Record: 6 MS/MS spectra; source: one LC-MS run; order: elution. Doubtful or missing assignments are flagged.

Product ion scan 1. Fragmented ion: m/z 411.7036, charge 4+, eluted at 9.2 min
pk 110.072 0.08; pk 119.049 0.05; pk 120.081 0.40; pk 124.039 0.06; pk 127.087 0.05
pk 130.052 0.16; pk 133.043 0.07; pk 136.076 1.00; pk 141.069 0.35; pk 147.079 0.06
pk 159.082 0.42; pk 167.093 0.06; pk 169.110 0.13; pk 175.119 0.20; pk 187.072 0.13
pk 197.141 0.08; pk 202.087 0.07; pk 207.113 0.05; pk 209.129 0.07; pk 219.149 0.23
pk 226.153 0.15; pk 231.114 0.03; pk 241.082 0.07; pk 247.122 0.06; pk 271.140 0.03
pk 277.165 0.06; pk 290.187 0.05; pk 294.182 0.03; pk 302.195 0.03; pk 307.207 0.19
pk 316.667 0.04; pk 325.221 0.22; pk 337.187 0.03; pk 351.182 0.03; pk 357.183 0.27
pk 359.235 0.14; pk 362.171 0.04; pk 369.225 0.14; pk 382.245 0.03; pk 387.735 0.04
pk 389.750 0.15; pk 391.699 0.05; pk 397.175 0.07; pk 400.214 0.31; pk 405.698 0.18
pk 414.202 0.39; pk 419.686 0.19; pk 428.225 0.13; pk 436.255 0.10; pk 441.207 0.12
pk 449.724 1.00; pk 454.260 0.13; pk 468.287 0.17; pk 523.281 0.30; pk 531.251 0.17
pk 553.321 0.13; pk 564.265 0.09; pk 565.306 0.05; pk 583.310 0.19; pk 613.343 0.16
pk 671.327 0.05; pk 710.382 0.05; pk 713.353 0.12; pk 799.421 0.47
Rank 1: KPVEEYANC(+57.02)H(+57.02)LAR
Probability: 75%
Assignments:
  136.076 immonium Y
  449.724 y7++
  414.202 y6++
  357.183 y5++
  325.221 b3
  175.119 y1
  583.310 b5
  531.251 y8++
  226.153 b2
  359.235 y3
  553.321 y4
  454.260 b4
  441.207 y7-NH3++
  713.353 y5
  436.255 b4-H2O
  110.072 immonium H
  209.129 b2-NH3
  133.043 immonium C(cam)
  277.165 y4++
  565.306 b5-H2O

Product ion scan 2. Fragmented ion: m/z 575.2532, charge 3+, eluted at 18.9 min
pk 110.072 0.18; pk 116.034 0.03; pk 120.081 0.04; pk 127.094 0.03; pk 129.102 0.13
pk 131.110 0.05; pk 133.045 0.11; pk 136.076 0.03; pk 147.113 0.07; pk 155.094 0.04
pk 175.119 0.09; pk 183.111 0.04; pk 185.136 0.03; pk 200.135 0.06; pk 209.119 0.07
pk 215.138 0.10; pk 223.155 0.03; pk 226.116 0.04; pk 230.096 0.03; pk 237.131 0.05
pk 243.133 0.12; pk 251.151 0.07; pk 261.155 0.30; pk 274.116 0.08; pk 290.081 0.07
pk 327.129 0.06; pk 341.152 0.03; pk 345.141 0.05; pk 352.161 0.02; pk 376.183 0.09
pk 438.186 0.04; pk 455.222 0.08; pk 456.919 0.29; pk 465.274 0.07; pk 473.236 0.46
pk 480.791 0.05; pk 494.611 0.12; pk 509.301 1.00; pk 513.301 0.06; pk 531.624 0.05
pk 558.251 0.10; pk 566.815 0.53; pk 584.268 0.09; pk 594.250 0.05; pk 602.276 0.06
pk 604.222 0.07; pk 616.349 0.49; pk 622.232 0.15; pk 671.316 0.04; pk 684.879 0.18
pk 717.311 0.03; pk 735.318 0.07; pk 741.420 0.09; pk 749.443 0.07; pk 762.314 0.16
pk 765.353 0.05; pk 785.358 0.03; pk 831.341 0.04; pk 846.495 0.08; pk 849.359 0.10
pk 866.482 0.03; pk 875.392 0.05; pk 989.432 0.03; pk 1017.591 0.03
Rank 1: LC(+57.02)M(+15.99)GSGLNLC(+57.02)EPN(+0.98)NK
Probability: 95%
Precursor error: +0.1 ppm
Source protein: Serotransferrin (TF, P02787)
Residues: 516-530
Species: Homo sapiens
Residues whose order the peaks leave open: L1-G6
Assignments:
  473.236 y4
  261.155 y2
  762.314 y6
  622.232 b6
  129.102 y1-H2O
  133.045 immonium C(cam)
  849.359 b8
  376.183 y3
  584.268 y5-H2O
  455.222 y4-H2O
  735.318 b7
  604.222 b6-H2O
  147.113 y1
  327.129 int(PN(+0.98)N)
  602.276 y5
  875.392 y7
  831.341 b8-H2O
  671.316 b7-CH4SO
  717.311 b7-H2O
  989.432 y8
  785.358 b8-CH4SO

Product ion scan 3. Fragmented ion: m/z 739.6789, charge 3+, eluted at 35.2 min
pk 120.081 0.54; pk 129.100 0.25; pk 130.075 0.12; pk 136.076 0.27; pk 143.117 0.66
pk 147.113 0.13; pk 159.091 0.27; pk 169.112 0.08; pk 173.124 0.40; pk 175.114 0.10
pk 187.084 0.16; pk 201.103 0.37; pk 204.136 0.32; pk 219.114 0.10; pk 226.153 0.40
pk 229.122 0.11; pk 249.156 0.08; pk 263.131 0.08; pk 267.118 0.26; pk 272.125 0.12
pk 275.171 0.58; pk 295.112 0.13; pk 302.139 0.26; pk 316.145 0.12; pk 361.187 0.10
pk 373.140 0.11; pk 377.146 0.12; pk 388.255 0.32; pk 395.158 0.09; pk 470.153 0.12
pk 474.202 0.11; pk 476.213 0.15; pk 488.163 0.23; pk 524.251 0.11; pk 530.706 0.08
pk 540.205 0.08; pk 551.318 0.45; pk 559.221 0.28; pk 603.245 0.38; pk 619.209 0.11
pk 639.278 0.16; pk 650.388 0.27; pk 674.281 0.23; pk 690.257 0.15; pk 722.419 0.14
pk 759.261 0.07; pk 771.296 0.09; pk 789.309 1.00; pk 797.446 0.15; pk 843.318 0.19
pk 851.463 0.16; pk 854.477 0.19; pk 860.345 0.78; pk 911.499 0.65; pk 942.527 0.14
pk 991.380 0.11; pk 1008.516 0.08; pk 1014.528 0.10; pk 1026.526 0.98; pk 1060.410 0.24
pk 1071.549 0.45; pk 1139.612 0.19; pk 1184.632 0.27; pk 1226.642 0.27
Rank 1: (+42.01)-IM(+15.99)NGEADAMSLDGGFVYIAGK
Probability: 75%
Assignments:
  789.309 b7
  1026.526 y10
  860.345 b8
  911.499 y9
  275.171 y3
  120.081 immonium F
  551.318 y5
  603.245 b5
  388.255 y4
  204.136 y2
  650.388 y6
  1226.642 y12
  136.076 immonium Y
  1060.410 b10-H2O
  674.281 b6
  1139.612 y11
  843.318 b8-NH3
  854.477 y8
  147.113 y1
  377.146 int(DGGF)
  474.202 b4
  991.380 b9
  361.187 int(GGFV)
  771.296 b7-H2O
  1008.516 y10-H2O

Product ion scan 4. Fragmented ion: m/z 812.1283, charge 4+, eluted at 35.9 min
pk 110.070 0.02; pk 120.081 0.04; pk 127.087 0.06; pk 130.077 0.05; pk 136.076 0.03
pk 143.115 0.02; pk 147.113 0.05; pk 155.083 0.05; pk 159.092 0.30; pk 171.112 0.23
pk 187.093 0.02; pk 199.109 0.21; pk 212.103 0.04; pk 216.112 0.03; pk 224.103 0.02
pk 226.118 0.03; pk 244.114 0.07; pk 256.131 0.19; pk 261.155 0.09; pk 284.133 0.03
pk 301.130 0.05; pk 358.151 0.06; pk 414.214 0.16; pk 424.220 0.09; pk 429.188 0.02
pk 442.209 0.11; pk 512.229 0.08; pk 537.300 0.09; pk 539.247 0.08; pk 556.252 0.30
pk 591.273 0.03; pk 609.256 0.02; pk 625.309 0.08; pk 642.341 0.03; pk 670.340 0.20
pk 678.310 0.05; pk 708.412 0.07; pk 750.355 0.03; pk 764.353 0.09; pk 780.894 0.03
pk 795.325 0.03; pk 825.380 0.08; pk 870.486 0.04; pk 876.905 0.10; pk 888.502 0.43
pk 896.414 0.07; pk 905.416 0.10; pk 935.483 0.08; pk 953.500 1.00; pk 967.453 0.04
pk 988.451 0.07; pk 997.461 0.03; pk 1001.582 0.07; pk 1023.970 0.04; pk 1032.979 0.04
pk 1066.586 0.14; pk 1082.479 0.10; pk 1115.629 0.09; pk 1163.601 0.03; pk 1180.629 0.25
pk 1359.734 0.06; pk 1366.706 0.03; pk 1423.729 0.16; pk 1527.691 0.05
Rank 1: (+26.02)-DGWHSWPIAHQWPQGPSAVDAAFSWEEK
Probability: 25%
Assignments:
  159.092 immonium W
  256.131 int(PSA)
  876.905 b14++
  905.416 b15++
  1082.479 y9
  764.353 b12++
  825.380 y6
  988.451 b17-H2O++
  896.414 y7
  678.310 y5
  147.113 y1
  1527.691 b12
  120.081 immonium F
  967.453 y8
  1023.970 b18-H2O++
  1032.979 b18++
  997.461 b17++
  591.273 y4
  795.325 b6
  110.070 immonium H

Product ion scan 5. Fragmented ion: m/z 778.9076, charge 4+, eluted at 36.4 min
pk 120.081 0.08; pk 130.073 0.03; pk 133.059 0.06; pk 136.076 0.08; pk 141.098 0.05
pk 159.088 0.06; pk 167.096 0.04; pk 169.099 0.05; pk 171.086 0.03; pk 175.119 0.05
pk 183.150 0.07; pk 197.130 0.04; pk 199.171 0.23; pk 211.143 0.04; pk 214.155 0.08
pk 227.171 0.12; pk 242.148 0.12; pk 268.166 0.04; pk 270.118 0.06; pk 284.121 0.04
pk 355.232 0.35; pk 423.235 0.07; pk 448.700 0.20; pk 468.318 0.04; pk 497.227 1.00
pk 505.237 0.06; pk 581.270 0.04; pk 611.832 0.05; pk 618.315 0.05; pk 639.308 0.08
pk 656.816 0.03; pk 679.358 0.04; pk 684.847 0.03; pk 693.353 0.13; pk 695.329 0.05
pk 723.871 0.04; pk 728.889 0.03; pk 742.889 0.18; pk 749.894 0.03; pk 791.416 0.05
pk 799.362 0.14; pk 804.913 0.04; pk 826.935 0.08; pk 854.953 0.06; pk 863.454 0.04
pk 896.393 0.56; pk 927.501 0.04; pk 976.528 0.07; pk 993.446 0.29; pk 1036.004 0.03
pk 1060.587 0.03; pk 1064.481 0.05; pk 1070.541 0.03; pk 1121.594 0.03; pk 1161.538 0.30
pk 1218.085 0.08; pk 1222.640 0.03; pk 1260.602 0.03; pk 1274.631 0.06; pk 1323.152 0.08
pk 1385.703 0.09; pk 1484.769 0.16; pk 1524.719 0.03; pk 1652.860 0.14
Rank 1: LLQLPLGFLYVHH(+57.02)TYVPAPPC(+57.02)TDFTR
Probability: 35%
Alternatives: LLQLPLGFLYVH(+57.02)HTYVPAPPC(+57.02)TDFTR, 35%
Localization is not certain.
Assignments (top candidate):
  497.227 y8++
  896.393 y7
  355.232 b3
  1161.538 y10
  993.446 y8
  448.700 y7++
  242.148 int(LQ)
  214.155 int(LQ-CO)
  136.076 immonium Y
  1218.085 y20++
  1323.152 y22++
  120.081 immonium F
  639.308 y5
  423.235 y3
  183.150 int(LP-CO)
  1274.631 y21++
  175.119 y1
  169.099 int(PA)
  1064.481 y9
  468.318 b4
  197.130 int(VP)
  211.143 int(LP)
  581.270 y10++
  268.166 int(PLG)
  1060.587 b18++
  1260.602 y11
  130.073 y2-NH3++
  1524.719 y13

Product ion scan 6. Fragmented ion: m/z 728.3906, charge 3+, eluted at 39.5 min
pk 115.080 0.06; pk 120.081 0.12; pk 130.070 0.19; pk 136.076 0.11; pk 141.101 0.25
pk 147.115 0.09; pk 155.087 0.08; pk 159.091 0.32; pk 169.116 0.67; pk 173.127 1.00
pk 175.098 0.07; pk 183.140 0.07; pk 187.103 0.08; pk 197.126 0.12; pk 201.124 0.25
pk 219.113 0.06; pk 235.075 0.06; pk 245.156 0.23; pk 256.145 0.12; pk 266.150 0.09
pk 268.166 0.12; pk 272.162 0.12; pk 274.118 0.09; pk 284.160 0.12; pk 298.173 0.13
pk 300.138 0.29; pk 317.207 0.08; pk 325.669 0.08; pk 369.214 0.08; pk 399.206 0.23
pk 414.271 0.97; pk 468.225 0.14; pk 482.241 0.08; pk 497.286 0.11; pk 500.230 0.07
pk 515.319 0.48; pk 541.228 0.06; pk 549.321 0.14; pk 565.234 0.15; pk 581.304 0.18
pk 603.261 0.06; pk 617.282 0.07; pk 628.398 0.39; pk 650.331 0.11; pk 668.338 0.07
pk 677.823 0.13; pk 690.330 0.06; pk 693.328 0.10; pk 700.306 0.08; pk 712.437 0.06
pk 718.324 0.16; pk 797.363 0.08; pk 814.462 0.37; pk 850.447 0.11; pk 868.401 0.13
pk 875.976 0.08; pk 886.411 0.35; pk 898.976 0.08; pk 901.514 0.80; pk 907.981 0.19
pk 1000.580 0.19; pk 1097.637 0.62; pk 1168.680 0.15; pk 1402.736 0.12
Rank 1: SLPAPW(+15.99)LSM(+15.99)APVSWITPGLK
Probability: 70%
Assignments:
  173.127 a2
  414.271 y4
  901.514 y8
  1097.637 y10
  515.319 y5
  628.398 y6
  159.091 immonium W
  201.124 b2
  1000.580 y9
  907.981 y16++
  581.304 int(PAPW(+15.99)L)
  718.324 int(PW(+15.99)LSM(+15.99)A)
  1168.680 y11
  468.225 int(PAPW(+15.99))
  549.321 y10++
  298.173 b3
  268.166 int(APV)
  284.160 int(PVS)
  1402.736 y13
  850.447 b8-H2O
  650.331 b6-H2O
  274.118 int(SW)
  266.150 int(PAP)
  147.115 y1
  369.214 b4
  898.976 y16-H2O++
  875.976 y16-CH4SO++
  668.338 b6
  235.075 int(SM(+15.99))

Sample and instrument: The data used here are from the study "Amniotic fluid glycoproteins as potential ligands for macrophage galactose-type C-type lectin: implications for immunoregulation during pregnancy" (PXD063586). organism=Homo sapiens. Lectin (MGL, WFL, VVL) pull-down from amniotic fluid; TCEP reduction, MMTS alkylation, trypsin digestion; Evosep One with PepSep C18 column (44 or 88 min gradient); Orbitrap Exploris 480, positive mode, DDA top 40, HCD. Digestion of the proteins employed trypsin. Run on Orbitrap Exploris 480.